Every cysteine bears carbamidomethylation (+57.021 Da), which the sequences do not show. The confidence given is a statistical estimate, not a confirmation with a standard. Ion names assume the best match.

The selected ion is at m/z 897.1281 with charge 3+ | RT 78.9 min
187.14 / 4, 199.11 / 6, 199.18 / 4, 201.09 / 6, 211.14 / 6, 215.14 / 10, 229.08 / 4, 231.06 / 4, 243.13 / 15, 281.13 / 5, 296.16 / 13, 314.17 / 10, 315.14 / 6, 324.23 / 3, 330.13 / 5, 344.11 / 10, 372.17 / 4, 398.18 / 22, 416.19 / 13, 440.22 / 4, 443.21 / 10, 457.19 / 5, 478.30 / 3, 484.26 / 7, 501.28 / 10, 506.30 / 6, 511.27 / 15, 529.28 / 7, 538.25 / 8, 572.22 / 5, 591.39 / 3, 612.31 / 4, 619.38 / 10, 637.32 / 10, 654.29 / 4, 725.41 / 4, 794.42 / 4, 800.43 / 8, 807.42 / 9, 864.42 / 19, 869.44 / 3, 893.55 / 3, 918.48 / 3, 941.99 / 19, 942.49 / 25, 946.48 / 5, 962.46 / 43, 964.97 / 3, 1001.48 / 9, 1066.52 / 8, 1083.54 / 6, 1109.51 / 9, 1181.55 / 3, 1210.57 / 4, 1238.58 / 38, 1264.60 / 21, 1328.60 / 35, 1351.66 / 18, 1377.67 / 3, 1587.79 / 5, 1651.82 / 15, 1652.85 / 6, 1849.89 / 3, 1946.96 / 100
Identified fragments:
int TPP 296.16
b3 315.14
int PII 324.23
b4-H2O 398.18
b4 416.19
a5 501.28
int PPTPI 506.30
b5-H2O 511.27
b5 529.28
int PPTPII 619.38
y5 654.29
y7-CH4SO 800.43
y7 864.42
y17-H2O 2+ 964.97
y8 1001.48
y11 1328.60
y12-CH4SO 1377.67
y14 1651.82
y16 1849.89
y17 1946.96
Call: AGWTIITPPTPIIPDDHPLWM(ox)SSK
Certainty: 0.90
Modified residues: oxidation on M21
Elemental formula: C125H189N29O35S
Calculated monoisotopic mass: 2688.3622 Da
Error: +0.1 ppm
Share of listed intensity explained: 44%
Measured neutral mass: 2688.362 Da
Residues whose order the peaks leave open: A1-W3, I6-T7, P9-T10, P11-I13, P14-D16, P18-L19, W20-K24

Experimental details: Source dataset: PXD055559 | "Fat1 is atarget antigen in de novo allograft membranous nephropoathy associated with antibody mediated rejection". The origin of the sample is Homo sapiens. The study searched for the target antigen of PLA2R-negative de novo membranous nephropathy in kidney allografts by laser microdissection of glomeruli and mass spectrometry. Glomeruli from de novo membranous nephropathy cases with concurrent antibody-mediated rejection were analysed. Experimental condition: material: kidney allograft glomeruli (laser-microdissected, FFPE). Peptides were generated by digestion with trypsin. Which instrument? Q Exactive.